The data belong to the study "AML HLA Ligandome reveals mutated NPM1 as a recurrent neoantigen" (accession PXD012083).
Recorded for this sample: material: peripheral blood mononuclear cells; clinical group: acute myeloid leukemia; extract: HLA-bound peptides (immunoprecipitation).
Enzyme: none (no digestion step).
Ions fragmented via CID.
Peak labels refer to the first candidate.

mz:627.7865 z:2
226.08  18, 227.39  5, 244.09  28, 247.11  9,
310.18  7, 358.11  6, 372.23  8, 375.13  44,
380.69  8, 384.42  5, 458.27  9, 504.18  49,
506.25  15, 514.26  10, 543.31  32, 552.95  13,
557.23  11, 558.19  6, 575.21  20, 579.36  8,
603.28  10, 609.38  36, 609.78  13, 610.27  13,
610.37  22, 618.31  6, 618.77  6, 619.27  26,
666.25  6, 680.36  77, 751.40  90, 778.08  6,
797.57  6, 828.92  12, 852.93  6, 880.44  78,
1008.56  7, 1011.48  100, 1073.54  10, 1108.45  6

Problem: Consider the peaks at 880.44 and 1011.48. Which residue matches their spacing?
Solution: Observed difference: 131.04. Matching residue: methionine (M). Residue mass: 131.04.

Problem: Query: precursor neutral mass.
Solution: Computed: 1253.558 Da. Method: (m/z − 1.00728) × 2.

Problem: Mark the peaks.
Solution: 310.18 -> y2, 680.36 -> y6, 751.40 -> y7, 880.44 -> y8, 1011.48 -> y9, 506.25 -> y9 2+, 244.09 -> b2, 375.13 -> b3, 504.18 -> b4, 575.21 -> b5, 226.08 -> b2-H2O, 358.11 -> b3-NH3, 558.19 -> b5-NH3, 619.27 -> prec-NH3 2+

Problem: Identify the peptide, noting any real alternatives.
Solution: NEMEAPTTAYK [0.99]

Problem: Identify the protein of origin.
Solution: Hematopoietic lineage cell-specific protein (HCLS1, P14317), residues 213 to 223.

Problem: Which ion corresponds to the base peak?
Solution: The signal at m/z 1011.48 corresponds to y9, namely the last 9 residues (MEAPTTAYK), charge 1+.

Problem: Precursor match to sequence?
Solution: Using the theoretical m/z of 627.7872, one obtains an error of -1.1 ppm.

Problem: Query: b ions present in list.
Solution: b2, b3, b4 and b5.